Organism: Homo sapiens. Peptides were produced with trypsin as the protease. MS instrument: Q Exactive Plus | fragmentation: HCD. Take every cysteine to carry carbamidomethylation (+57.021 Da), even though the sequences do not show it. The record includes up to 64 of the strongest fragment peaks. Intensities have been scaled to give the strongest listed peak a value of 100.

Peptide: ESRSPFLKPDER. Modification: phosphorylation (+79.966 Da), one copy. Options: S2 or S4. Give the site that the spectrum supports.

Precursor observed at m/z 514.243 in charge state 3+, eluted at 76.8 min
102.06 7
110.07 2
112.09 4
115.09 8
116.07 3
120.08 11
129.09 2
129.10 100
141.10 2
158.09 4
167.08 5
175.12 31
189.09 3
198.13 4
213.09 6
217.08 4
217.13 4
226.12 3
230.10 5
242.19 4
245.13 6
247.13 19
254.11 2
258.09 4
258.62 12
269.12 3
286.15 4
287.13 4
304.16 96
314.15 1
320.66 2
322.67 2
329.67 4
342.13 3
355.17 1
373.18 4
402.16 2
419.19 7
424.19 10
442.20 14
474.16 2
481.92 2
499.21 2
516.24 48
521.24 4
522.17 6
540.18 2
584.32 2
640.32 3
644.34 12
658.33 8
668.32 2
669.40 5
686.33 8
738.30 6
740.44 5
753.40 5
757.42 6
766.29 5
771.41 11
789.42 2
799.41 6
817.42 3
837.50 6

Putting the modification on S4 matches b2 at 217.08 and b3 at 373.18; putting it on S2 does not. Site assignment: S4 (ESRS(+79.97)PFLKPDER).

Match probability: 98%
Ion assignments:
a1 102.06
imm(R-NH3) 112.09
imm(F) 120.08
y1-NH3 158.09
y1 175.12
a2 189.09
internal-PD 213.09
b2 217.08
internal-PF-CO 217.13
internal-LK 242.19
internal-PF 245.13
y4(2+) 258.62
y2-H2O 286.15
y2-NH3 287.13
y2 304.16
y5-NH3(2+) 314.15
y5(2+) 322.67
internal-PDE 342.13
b3-H2O 355.17
b3 373.18
y3-NH3 402.16
y3 419.19
b4-H3PO4 442.20
y4-NH3 499.21
y4 516.24
b4-H2O 522.17
b4 540.18
y5 644.34
b6-H3PO4 686.33
y6 757.42
b6-H2O 766.29
b7-H3PO4 799.41